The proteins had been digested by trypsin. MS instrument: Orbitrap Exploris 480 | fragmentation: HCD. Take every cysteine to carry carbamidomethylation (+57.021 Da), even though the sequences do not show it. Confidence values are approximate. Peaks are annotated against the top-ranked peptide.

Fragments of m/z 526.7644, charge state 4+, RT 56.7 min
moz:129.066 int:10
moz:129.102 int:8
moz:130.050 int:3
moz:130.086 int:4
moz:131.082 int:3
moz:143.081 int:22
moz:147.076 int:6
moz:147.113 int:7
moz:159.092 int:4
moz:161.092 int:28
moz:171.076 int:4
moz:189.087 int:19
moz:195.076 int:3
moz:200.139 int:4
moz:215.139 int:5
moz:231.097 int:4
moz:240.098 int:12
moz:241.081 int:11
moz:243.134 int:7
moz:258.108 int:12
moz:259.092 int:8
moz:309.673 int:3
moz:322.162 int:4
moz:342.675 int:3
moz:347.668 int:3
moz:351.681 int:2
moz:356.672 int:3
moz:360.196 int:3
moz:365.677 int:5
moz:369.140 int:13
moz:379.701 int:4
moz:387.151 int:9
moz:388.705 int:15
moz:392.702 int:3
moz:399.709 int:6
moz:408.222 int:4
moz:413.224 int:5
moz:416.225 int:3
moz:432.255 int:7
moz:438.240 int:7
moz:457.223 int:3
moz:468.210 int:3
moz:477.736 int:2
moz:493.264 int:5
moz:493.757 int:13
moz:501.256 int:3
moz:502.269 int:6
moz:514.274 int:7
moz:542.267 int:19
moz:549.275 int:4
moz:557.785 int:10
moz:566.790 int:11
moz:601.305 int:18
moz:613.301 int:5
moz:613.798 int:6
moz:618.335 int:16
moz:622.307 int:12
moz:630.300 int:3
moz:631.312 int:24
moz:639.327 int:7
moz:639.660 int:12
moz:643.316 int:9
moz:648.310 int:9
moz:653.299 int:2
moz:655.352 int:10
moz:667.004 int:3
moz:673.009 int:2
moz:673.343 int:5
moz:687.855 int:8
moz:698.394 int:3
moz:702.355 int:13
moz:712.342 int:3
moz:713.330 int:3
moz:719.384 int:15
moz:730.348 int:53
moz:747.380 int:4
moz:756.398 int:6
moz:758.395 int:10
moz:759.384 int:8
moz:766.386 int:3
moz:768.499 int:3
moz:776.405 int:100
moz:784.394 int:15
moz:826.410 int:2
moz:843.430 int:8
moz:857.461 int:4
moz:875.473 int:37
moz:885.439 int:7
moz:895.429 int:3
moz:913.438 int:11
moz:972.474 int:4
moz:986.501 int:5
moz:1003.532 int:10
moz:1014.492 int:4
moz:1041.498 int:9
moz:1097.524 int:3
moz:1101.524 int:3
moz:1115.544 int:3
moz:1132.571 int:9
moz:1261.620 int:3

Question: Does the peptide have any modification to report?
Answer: No.

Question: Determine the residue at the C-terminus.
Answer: The residue is lysine (K).

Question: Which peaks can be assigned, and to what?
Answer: 776.405 -> y6, 730.348 -> b7, 875.473 -> y7, 161.092 -> a2, 631.312 -> y10++, 189.087 -> b2, 601.305 -> b6, 618.335 -> y4, 388.705 -> y6++, 719.384 -> y5, 369.140 -> internal-EEQ-H2O, 702.355 -> y5-NH3, 493.757 -> y8-NH3++, 639.660 -> y16+++ M+1, 258.108 -> internal-EQ, 240.098 -> internal-EQ-H2O, 622.307 -> y10-H2O++, 566.790 -> y9++, 241.081 -> internal-EE-H2O, 1003.532 -> y8, 758.395 -> y6-H2O, 557.785 -> y9-H2O++, 387.151 -> internal-EEQ, 1132.571 -> y9, 129.102 -> y1-H2O, 687.855 -> y11++, 759.384 -> y6-NH3, 259.092 -> internal-EE, 843.430 -> b8, 639.327 -> y16+++, 147.113 -> y1, 243.134 -> internal-EL, 432.255 -> y3, 438.240 -> y7++, 502.269 -> y8++, 986.501 -> y8-NH3, 365.677 -> b7++, 493.264 -> y8-H2O++, 215.139 -> internal-EL-CO, 413.224 -> internal-ARAN, 673.343 -> y17+++ M+1, 130.086 -> y1-NH3, 159.092 -> immonium W, 171.076 -> b2-H2O, 231.097 -> internal-EE-CO, 857.461 -> y7-H2O, 972.474 -> b9, 379.701 -> y6-H2O++, 712.342 -> b7-H2O, 1261.620 -> y10, 416.225 -> b4, 1115.544 -> y9-NH3, 356.672 -> b7-H2O++, 501.256 -> internal-GTWR, 309.673 -> y4++, 360.196 -> y5++, 1101.524 -> b10, 477.736 -> b9-H2O++, 826.410 -> b8-NH3, 351.681 -> y5-NH3++, 673.009 -> y17+++

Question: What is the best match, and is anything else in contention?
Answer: STARANELEEQVGTWREK
Match confidence: confident, 99%

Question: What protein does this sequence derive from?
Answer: Bromodomain-containing protein DDB_G0270170-like isoform X1 (LOC113495553, A0A7E5VPM1), residues 49 to 66.